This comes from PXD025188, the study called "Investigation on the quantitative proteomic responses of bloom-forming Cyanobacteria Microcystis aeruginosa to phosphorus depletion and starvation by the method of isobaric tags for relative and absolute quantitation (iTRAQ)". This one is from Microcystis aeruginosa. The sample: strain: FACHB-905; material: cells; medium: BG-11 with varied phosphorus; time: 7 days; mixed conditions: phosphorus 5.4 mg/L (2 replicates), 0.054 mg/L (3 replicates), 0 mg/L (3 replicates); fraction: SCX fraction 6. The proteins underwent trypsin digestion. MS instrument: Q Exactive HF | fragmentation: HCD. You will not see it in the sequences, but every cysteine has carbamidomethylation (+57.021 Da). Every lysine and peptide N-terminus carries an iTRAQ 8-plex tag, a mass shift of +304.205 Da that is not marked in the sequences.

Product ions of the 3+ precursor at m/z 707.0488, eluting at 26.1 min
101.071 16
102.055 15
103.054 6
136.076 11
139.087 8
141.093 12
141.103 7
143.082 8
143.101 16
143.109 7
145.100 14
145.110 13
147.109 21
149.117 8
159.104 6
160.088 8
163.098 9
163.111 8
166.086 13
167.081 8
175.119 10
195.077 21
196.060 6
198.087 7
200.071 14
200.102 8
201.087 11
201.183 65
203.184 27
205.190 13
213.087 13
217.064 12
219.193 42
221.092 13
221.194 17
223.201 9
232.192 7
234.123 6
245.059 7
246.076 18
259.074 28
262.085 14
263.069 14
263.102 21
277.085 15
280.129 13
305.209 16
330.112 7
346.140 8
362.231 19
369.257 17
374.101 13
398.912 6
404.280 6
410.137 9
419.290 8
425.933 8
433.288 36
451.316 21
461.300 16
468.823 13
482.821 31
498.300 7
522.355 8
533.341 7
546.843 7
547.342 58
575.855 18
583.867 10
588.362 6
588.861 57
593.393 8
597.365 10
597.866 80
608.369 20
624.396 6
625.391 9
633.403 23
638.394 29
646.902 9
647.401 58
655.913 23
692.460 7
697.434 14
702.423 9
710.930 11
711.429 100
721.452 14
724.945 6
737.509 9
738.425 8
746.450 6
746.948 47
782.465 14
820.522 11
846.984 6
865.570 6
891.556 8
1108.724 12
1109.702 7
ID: KQVETVQAAEM[+15.9949]NF
Confidence: firm, 99%
Modified residues: oxidation on M11; Formula: C78[13C]14H151N23[15N]2O29S; Theoretical neutral mass: 2118.1241 Da; Mass error: +0.2 ppm; Matched intensity: 40%; Bond coverage: 12 of 12; Organism: Microcystis aeruginosa
Explained peaks: 101.071 = imm. Q; 102.055 = imm. E; 166.086 = y1+; 263.102 = y2-NH3+; 280.129 = y2+; 305.209 = tag ion; 369.257 = b1++; 410.137 = y3-NH3+; 433.288 = b2++; 482.821 = b3++; 547.342 = b4++; 588.861 = b5-H2O++; 597.866 = b5++; 638.394 = b6-H2O++; 647.401 = b6++; 702.423 = b7-H2O++; 711.429 = b7++; 737.509 = b1+; 746.948 = b8++; 782.465 = b9++; 846.984 = b10++; 865.570 = b2+